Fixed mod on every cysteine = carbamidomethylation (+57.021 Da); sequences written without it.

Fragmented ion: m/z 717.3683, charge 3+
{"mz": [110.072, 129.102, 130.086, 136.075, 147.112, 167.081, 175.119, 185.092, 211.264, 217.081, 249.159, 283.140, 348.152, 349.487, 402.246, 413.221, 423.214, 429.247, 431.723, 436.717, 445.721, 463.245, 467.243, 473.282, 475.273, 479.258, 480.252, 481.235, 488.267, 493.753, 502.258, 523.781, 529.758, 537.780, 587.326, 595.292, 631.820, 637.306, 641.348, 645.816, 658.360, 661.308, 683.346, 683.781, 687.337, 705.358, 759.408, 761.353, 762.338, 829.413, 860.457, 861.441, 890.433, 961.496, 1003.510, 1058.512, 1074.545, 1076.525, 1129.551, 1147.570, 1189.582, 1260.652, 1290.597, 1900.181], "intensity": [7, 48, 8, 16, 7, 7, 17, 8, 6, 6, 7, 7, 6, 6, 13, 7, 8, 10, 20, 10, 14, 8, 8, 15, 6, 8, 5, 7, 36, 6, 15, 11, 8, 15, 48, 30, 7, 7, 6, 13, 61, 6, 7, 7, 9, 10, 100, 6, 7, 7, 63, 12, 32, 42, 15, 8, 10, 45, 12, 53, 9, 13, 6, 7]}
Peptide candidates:
* DGKKPNSYIADTTTANAQVR [99%]
Modified residues: none
Chemical formula: C90H148N28O33
Theoretical neutral mass: 2149.0764 Da
Explained intensity: 69%
Cleavages seen: 12 of 19
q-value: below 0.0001
Taxon: Marchantia polymorpha
Measured neutral mass: 2149.083 Da
Order not shown by the fragments: D1-K4, P5-Y8, Q18-V19
Interpreted peaks: 136.075 Y immonium; 175.119 y1; 217.081 internal-DT; 283.140 b3-H2O; 402.246 y3; 429.247 b4; 436.717 b8-H2O++; 445.721 b8++; 473.282 y4; 493.753 b9-NH3++; 502.258 b9++; 529.758 y10-H2O++; 537.780 b10++; 587.326 y5; 595.292 b11++; 637.306 b12-NH3++; 645.816 b12++; 658.360 y6; 687.337 b13-H2O++; 759.408 y7; 860.457 y8; 890.433 b8; 961.496 y9; 1003.510 b9; 1058.512 y10-H2O; 1074.545 b10; 1076.525 y10; 1129.551 y11-H2O; 1147.570 y11; 1189.582 b11; 1260.652 y12

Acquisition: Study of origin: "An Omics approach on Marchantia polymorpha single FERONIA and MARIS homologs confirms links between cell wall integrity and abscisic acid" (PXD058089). The material is from Marchantia polymorpha. Recorded for this sample: run type: fraction series; material: thallus with rhizoids; pooled conditions: Tak-1, Tak-2, Mpfer-1, Mpmri-1; extract: strong cation exchange fractionation; fraction: SCX fraction 8. Digestion enzyme: trypsin. The measurements used Q Exactive Plus as the mass spectrometer and HCD for fragmentation.